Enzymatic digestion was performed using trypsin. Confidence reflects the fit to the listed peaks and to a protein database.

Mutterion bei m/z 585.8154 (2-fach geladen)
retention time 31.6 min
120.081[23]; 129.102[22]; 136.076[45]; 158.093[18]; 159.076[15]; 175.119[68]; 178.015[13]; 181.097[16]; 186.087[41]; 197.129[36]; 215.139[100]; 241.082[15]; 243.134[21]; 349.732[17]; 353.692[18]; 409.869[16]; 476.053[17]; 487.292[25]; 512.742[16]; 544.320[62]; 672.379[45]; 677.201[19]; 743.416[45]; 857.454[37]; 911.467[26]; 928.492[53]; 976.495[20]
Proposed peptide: ELANAQGAQLR - 0.99
PTMs: none | Calculated mass: 1169.6153 Da | Mass error: +0.8 ppm | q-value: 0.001 | Source protein: Kinesin motor domain-containing protein (PTSG_00393, F2TWC7) | Location: 834-844 | Neutral mass: 1169.616 Da
Peak identities:
- 158.093: y1-NH3
- 175.119: y1
- 186.087: int(AN)
- 215.139: a2
- 243.134: b2
- 487.292: y4
- 544.320: y5
- 672.379: y6
- 743.416: y7
- 857.454: y8
- 911.467: y9-NH3
- 928.492: y9